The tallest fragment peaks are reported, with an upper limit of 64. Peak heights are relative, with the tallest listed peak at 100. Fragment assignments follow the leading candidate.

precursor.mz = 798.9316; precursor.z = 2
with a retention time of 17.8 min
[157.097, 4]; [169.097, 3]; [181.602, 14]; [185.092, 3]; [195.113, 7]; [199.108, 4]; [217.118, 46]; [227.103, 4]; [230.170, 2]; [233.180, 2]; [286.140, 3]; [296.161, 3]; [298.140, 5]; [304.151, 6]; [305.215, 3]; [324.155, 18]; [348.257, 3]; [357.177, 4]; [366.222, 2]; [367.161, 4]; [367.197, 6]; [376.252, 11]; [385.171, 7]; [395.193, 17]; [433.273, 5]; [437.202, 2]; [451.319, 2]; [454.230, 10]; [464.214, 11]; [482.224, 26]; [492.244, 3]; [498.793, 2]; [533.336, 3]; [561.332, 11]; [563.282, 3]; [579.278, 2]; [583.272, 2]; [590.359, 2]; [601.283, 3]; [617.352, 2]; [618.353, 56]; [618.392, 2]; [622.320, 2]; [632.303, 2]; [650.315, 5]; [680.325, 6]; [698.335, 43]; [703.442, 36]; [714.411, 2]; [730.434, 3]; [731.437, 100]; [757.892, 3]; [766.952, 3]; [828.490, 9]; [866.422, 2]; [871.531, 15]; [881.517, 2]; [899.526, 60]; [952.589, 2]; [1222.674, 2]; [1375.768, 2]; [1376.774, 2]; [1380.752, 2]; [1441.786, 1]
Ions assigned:
217.118 → y2
304.151 → y3
601.283 → y6
698.335 → y7
866.422 → y9
376.252 → b1
433.273 → b2
561.332 → b3
618.353 → b4
731.437 → b5
828.490 → b6
899.526 → b7
1222.674 → b10
1380.752 → b12
199.108 → y2-H2O
286.140 → y3-H2O
357.177 → y4-H2O
583.272 → y6-H2O
680.325 → y7-H2O
714.411 → b5-NH3
881.517 → b7-H2O
348.257 → a1
533.336 → a3
590.359 → a4
703.442 → a5
871.531 → a7
157.097 → int SP-CO
169.097 → int PA
185.092 → int SP
195.113 → int PP
227.103 → int PE
298.140 → int PEA
324.155 → int PPE
385.171 → int PEAS
395.193 → int APPE
482.224 → int PPEAS
492.244 → int PAPPE
563.282 → int PAPPEA
579.278 → int PPEASP
305.215 → tag ion
Proposed peptide: (+304.21)-AGQGIPAPPEASPT
ID confidence: very high, 99%
Alternative assignments: n/a
Modifications: a TMTpro tag on the N-terminus | Formula: C64[13C]7H114N16[15N]2O23 | Precursor error: +0.4 ppm | Intensity explained: 86% | Cleavages seen: 11 of 13 | Source protein: UV excision repair protein RAD23 homolog A (Rad23a, P54726) | Organism: Mus musculus | Measured neutral mass: 1595.849 Da

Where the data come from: The sample material stems from Mus musculus. Sample details: multiplex: pooled TMTpro-16plex channels of mixed experimental conditions. Proteins were cut into peptides with trypsin. Peptides were fragmented with HCD and the spectra were recorded on Orbitrap Eclipse.